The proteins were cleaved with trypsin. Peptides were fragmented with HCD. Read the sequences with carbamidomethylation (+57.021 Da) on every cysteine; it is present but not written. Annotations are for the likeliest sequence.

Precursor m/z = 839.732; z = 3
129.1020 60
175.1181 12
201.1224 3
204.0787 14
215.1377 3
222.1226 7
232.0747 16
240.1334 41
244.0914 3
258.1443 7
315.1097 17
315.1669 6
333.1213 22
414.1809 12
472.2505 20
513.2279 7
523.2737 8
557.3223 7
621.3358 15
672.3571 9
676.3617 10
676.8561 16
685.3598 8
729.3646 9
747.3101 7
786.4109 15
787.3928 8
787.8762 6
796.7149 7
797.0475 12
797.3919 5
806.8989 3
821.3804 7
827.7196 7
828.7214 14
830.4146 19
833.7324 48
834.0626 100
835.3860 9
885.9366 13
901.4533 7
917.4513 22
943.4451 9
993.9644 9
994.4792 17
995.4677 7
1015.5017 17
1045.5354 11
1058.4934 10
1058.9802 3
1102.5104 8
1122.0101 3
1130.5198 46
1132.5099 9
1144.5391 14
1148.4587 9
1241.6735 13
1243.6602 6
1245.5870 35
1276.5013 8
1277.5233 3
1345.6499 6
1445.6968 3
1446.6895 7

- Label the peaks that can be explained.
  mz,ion
175.1181,y1
201.1224,SL internal
240.1334,b2-H2O
244.0914,QD internal
258.1443,b2
315.1097,MNS-H2O internal
315.1669,b3
333.1213,MNS internal
472.2505,y4
513.2279,b5-H2O
523.2737,y9++
621.3358,y11++
672.3571,y6
676.3617,y12-H2O++
676.8561,y12-NH3++
685.3598,y12++
747.3101,b7
786.4109,y7
796.7149,y22+++
797.0475,y22+++ isotope
806.8989,y14++
833.7324,precursor-H2O+++
834.0626,precursor-NH3+++
885.9366,y16++
917.4513,y8
943.4451,y17++
993.9644,y18++
1045.5354,y9
1058.4934,y19++
1122.0101,y21-NH3++
1130.5198,y21++
1148.4587,b11
1241.6735,y11
1276.5013,b12

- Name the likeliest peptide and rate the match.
  EKGSETDSAQDQPVKMNSLPAER [0.99]